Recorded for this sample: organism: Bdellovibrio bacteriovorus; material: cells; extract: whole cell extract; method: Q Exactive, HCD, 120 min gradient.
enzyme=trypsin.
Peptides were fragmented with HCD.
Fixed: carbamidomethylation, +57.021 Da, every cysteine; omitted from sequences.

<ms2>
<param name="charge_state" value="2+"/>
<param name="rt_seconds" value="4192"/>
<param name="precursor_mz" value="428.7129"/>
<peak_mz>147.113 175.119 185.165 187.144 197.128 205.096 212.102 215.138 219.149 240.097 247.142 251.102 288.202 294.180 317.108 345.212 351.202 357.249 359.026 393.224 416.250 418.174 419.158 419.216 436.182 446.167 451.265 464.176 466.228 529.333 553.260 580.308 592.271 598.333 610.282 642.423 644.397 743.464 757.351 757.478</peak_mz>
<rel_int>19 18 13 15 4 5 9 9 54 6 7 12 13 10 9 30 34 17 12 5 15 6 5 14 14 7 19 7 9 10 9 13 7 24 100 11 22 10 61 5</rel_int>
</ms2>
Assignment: VFGSDGFK, probability 0.99
PTMs: none | Elemental formula: C40H57N9O12 | Calculated mass: 855.4127 Da | Precursor mass error: -1.7 ppm | Explained intensity: 49% | Protein: Phosphoglucosamine mutase (glmM, Q6MLS4) | Position in protein: 120-127 | Precursor neutral mass: 855.411 Da
Identified fragments:
- 147.113: y1
- 205.096: int. FG
- 219.149: a2
- 247.142: b2
- 294.180: y2
- 317.108: int. GSDG
- 351.202: y3
- 466.228: y4
- 553.260: y5
- 592.271: y6-H2O
- 610.282: y6
- 757.351: y7